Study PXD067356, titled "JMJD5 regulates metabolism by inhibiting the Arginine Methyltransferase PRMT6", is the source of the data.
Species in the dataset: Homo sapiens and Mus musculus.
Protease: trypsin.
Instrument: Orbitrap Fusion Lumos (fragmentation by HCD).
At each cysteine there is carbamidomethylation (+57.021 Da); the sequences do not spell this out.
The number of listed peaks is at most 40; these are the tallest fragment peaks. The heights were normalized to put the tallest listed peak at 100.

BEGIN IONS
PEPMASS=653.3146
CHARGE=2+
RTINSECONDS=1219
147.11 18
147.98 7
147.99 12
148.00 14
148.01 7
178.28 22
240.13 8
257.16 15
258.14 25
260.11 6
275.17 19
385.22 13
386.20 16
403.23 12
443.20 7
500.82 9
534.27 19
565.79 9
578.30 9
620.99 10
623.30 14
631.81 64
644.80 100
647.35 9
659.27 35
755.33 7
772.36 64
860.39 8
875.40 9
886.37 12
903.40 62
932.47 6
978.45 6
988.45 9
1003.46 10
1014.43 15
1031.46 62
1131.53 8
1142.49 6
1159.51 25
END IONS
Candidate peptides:
#1 (+43.01)-QRDSEIMQQK - 85%
#2 something else - 15%
Modifications: carbamylation on the N-terminus
Monoisotopic mass: 1304.6143 Da
Intensity explained: 74%
Backbone bonds with an ion: 7 of 9
Precursor neutral mass: 1304.615 Da
Stretches of unproven order: Q1-R2, S4-E5
Matched peaks:
m/z 147.11: y1
m/z 257.16: y2-18
m/z 258.14: y2-17
m/z 260.11: internal MQ
m/z 275.17: y2
m/z 385.22: y3-18
m/z 386.20: y3-17
m/z 403.23: y3
m/z 443.20: b3
m/z 534.27: y4
m/z 644.80: parent-17(2+)
m/z 647.35: y5
m/z 659.27: b5
m/z 755.33: b6-17
m/z 772.36: b6
m/z 875.40: a7
m/z 886.37: b7-17
m/z 903.40: b7
m/z 978.45: y8
m/z 1003.46: a8
m/z 1014.43: b8-17
m/z 1031.46: b8
m/z 1131.53: a9
m/z 1142.49: b9-17
m/z 1159.51: b9